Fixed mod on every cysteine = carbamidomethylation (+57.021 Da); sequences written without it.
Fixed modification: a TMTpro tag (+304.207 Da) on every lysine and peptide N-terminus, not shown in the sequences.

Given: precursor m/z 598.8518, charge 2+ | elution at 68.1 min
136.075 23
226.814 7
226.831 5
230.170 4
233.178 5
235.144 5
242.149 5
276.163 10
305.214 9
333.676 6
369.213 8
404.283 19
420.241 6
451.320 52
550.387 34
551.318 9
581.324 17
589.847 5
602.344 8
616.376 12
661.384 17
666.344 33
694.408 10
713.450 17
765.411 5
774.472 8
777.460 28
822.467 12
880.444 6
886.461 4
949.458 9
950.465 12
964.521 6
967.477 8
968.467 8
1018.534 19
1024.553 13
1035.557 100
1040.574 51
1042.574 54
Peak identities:
276.163	y2
305.214	cleaved tag
420.241	b1
589.847	prec-H2O(2+)
661.384	b3
774.472	b4
777.460	y6
Call: DLQIFTR
Confidence in the match: 70%
Other possibilities: another sequence or form, probability 30%
Observed mass: 1195.689 Da

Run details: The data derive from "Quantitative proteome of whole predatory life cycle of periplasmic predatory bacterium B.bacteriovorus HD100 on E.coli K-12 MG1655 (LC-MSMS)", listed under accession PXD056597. The sample comes from Bdellovibrio bacteriovorus HD100. Experimental condition: strain: HD100 and K-12 MG1655; material: cell pellet; genotype: wild type; medium: Ca/HEPES buffer. The proteins had been digested by trypsin. Instrument: Orbitrap Fusion Lumos.